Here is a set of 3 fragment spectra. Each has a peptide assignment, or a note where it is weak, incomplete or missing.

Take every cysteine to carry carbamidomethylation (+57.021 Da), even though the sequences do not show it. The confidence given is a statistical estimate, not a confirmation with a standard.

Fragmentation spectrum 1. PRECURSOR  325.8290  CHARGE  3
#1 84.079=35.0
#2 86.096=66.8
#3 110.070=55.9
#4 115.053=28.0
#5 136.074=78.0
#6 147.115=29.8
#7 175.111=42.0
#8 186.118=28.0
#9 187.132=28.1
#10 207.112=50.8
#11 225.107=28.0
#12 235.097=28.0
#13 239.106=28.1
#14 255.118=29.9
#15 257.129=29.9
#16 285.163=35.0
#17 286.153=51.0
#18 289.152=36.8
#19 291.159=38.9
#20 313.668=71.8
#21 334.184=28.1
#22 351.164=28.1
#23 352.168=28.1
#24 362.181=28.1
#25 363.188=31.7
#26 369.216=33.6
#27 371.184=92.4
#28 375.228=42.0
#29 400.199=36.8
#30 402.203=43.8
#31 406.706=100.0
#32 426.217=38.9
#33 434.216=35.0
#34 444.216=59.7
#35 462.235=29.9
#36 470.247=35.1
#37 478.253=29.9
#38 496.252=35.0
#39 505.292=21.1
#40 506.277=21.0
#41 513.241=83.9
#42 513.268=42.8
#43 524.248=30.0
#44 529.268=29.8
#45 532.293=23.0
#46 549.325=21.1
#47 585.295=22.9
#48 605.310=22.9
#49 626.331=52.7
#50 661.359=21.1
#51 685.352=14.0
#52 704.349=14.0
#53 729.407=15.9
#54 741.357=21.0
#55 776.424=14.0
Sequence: YADLSHNR
Assignment confidence: moderate, 75%
Could also be: another sequence or form [very low, 25%]
Precursor neutral mass: 974.465 Da
Fragment annotation:
mz,ion
406.706,y7^2
371.184,y6^2
513.241,y4
136.074,Imm-Y
313.668,y5^2
86.096,Imm-L/I
110.070,Imm-H
626.331,y5
207.112,a2
426.217,y3
257.129,y4^2
362.181,y6-H2O^2
741.357,y6

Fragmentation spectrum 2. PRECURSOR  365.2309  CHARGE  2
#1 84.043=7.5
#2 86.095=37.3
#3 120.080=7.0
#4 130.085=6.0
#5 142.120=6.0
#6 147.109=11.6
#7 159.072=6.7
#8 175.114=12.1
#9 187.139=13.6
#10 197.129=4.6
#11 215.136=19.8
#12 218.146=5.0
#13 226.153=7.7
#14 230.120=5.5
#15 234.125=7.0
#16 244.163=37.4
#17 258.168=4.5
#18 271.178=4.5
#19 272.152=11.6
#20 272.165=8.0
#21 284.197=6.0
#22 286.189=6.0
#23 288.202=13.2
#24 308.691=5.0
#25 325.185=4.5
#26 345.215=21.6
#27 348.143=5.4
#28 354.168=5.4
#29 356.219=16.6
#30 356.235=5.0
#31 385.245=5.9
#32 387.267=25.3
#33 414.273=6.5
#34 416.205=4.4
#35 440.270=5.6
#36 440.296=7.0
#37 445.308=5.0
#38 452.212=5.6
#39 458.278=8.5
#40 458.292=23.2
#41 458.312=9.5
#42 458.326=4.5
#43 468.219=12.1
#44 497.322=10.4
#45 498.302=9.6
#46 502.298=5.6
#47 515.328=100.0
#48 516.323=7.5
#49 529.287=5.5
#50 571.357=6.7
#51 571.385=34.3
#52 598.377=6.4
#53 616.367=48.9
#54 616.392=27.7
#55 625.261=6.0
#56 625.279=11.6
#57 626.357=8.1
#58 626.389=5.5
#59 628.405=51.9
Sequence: TGLITPK
Assignment confidence: moderate, 65%
Could also be: another sequence or form [very low, 35%]
Precursor neutral mass: 728.447 Da
Fragment annotation:
mz,ion
628.405,y6
244.163,y2
86.095,Imm-L/I
571.385,y5
458.292,y4
345.215,y3
356.219,precursor-H2O^2
272.165,b3
286.189,y5^2
130.085,y1-NH3
284.197,GLI internal
385.245,b4

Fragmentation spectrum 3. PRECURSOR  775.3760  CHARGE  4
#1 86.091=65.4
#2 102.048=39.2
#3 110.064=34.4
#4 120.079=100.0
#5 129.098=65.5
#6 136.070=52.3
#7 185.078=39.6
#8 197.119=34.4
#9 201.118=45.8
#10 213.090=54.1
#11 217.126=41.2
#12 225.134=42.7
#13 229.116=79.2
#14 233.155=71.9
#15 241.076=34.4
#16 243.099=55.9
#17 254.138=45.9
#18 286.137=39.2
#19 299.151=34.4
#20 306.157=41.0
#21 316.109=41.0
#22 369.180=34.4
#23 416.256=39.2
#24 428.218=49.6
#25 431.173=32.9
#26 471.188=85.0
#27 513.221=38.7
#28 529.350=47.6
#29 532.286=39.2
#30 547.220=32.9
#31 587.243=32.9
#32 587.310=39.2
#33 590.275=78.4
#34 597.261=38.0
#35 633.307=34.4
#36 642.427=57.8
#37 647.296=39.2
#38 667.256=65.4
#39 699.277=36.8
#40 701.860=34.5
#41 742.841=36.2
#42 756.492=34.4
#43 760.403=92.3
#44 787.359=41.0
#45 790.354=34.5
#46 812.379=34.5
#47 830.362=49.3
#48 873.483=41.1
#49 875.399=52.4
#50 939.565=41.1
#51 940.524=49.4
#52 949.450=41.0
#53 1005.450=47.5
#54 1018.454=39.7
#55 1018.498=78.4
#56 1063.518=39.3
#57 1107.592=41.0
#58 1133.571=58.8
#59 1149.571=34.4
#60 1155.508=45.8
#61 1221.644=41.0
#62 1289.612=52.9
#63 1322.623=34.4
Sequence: unknown
Precursor neutral mass: 3097.475 Da

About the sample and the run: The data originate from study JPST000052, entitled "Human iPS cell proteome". The specimen is from Homo sapiens. Proteome profiling of a human induced pluripotent stem cell line by one-shot nano LC-MS/MS using meter-scale monolithic silica capillary columns. The study assesses the depth and speed of single-run proteome analysis rather than comparing biological conditions. Protein cleavage by trypsin. Data were collected on TripleTOF 5600.